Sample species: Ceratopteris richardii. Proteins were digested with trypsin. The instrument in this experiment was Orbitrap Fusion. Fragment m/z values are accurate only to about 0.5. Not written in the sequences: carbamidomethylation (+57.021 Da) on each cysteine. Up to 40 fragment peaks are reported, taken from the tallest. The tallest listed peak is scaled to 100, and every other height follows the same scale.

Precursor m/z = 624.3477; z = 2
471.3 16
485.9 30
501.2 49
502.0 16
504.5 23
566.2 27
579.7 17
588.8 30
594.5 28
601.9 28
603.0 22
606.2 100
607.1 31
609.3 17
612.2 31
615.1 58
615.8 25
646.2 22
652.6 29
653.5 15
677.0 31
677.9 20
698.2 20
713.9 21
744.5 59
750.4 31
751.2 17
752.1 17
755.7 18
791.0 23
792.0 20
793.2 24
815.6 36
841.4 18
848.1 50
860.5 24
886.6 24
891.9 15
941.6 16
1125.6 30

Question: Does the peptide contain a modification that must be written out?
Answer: The answer is no.

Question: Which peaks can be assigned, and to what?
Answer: 501.2 (y4) | 744.5 (y6) | 815.6 (y7) | 886.6 (y8) | 504.5 (b5) | 860.5 (b8) | 941.6 (b9-H2O) | 615.1 (p-H2O^2) | 502.0 (y4 isotope)

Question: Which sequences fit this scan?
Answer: FTLAAGWLVNR
ID confidence: firm

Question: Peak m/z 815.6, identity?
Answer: That's y7 at m/z 815.6, in other words the last 7 residues (AGWLVNR), charge 1+.

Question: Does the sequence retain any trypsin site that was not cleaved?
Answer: None were missed.

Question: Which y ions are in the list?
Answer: y4, y6, y7 and y8.